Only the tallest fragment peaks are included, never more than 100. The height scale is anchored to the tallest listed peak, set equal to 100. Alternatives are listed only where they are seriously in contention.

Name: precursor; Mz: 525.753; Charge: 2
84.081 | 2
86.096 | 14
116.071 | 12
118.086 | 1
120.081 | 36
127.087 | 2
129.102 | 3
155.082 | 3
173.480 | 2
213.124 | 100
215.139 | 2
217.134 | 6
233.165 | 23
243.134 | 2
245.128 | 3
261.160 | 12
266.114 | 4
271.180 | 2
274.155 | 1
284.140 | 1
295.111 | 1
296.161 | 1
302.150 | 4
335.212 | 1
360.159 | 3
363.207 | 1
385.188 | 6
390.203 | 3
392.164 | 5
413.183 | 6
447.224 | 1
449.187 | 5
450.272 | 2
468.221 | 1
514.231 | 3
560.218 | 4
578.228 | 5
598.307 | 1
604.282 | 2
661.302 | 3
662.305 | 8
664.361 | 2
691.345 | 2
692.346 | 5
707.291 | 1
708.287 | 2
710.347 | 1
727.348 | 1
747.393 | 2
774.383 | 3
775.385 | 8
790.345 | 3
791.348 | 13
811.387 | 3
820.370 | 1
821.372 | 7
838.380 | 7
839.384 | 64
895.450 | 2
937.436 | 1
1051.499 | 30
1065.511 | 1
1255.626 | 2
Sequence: FLEGPFM(+15.99)PP
Reliability: 0.99
Modifications: oxidation on M7
Chemical formula: C51H71N9O13S
Observed mass: 1049.491 Da
Marked peaks:
- 213.124: y2
- 120.081: immonium F
- 233.165: a2
- 86.096: immonium L/I
- 116.071: y1
- 261.160: b2
- 838.380: b7
- 217.134: internal PF-CO
- 449.187: internal GPFM(+15.99)
- 392.164: internal PFM(+15.99)
- 302.150: internal GPF
- 245.128: internal PF
- 390.203: b3
- 790.345: y7
- 155.082: internal GP
- 661.302: y6
- 774.383: b7-CH4SO
- 360.159: y3
- 691.345: b6
- 604.282: y5
- 243.134: internal LE
- 215.139: internal LE-CO
- 127.087: internal GP-CO
- 447.224: b4
- 295.111: internal FM(+15.99)
- 296.161: y3-CH4SO
- 820.370: b7-H2O

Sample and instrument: Organism: Homo sapiens. The sample: run type: fraction series; strain: SK-N-MC expressing HLA-A*02:01; material: cells; health: Ewing sarcoma; treatment: untreated; extract: HLA class I peptides (bb7.2 immunoprecipitation); fraction: 3. No protease step here; the peptides were measured undigested. Instrument for these spectra: Orbitrap Fusion.